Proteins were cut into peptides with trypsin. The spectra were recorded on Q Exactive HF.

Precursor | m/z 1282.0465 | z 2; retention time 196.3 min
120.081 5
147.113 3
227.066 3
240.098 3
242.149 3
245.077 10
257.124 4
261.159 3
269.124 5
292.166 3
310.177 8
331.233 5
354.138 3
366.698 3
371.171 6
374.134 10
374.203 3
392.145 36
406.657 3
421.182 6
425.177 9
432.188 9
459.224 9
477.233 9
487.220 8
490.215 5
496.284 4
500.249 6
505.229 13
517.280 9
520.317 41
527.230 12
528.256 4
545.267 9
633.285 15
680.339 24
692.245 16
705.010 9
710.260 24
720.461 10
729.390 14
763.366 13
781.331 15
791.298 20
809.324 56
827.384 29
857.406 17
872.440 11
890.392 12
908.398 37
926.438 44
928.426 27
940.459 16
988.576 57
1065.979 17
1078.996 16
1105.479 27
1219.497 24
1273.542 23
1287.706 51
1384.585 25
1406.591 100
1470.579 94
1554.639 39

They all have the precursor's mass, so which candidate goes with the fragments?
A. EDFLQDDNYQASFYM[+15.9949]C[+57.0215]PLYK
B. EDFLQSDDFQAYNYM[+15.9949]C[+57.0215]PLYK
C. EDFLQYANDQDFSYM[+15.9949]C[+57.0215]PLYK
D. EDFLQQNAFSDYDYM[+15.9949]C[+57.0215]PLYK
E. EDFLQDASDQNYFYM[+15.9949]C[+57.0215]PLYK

Candidate D. Matched b and y fragment ions: 10 for A, 9 for B, 9 for C, 12 for D and 10 for E.

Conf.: secure, 99%
Matched peaks: y11-CH4SO = 1406.591; y11 = 1470.579; y12++ = 809.324; y7-CH4SO = 926.438; y4 = 520.317; b3 = 392.145; y6 = 827.384; y8 = 1105.479; b8-H2O = 928.426; y5 = 680.339; precursor-NH3++ = 1273.542; b5 = 633.285; b4 = 505.229; b3-H2O = 374.134; b2 = 245.077; internal-FLQQ = 517.280; a4 = 477.233; b4-H2O = 487.220; y2 = 310.177; imm. F = 120.081; y1 = 147.113; y2-H2O = 292.166; b2-H2O = 227.066